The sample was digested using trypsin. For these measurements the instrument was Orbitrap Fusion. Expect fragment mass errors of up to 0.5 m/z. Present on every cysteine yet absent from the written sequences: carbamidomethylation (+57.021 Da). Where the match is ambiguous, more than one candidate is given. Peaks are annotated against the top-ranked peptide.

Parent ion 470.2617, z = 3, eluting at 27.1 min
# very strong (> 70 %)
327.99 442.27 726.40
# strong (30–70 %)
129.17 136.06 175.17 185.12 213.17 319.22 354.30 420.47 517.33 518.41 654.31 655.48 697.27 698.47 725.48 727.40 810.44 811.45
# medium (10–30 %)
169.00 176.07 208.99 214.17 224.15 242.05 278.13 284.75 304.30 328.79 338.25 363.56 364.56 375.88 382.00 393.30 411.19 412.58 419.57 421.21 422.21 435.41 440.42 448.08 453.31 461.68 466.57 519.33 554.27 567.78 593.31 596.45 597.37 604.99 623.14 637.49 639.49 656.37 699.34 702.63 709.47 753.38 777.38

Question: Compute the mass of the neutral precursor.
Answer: 1407.763 Da, calculated as (m/z − 1.00728) × 3.

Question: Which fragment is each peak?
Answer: y(1) +R (175.17) | b(5) (554.27) | b(7) +TA (726.40) | b(8)++ +I (420.47) | immonium Y (136.06) | b(7) isotope (727.40)

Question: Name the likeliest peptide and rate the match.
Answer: {"QRVVATAITYMR": "95%"}